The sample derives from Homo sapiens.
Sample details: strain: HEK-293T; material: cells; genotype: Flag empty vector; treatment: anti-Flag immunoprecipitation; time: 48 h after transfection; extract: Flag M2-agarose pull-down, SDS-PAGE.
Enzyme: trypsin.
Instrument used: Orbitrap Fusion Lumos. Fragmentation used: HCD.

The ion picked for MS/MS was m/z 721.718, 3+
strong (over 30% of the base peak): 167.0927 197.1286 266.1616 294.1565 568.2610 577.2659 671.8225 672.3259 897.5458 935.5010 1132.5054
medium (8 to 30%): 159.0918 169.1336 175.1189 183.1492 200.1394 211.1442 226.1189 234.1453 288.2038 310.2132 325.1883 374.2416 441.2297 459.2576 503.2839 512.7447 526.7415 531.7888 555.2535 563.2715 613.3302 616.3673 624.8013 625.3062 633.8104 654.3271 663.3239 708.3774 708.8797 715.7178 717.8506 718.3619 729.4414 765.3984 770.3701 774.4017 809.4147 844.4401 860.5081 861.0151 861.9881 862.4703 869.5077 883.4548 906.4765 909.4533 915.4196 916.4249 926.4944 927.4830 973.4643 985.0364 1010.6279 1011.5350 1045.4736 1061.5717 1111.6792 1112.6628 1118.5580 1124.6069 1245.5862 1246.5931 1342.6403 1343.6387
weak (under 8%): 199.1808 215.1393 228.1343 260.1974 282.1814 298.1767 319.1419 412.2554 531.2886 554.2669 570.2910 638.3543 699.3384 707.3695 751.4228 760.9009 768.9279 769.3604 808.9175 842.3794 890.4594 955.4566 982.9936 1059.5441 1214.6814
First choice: H[Carbamidomethyl]VFWGSGSHTLPALLENLK 0.75 / [Carbamidomethyl]-HVFWGSGSHTLPALLENLK 0.15
Protein match: Transferrin receptor protein 1 (TFRC, P02786) | Taxon: Homo sapiens
Annotation for the first candidate:
ion	m/z
imm(W)	159.0918
a1	167.0927
y2	260.1974
a2	266.1616
LPA internal	282.1814
b2	294.1565
y3	374.2416
b3	441.2297
y4	503.2839
b9^2	526.7415
b10-H2O^2	568.2610
b10^2	577.2659
y5	616.3673
b11-H2O^2	624.8013
b11-H2O^2 isotope	625.3062
b11^2	633.8104
PALLEN internal	638.3543
parent-H2O^3	715.7178
b13^2	717.8506
y6	729.4414
b14-H2O^2	765.3984
y15^2	768.9279
b14^2	774.4017
y8	897.5458
b8	915.4196
y17-H2O^2	926.4944
y17^2	935.5010
y18^2	985.0364
y9	1010.6279
y10	1111.6792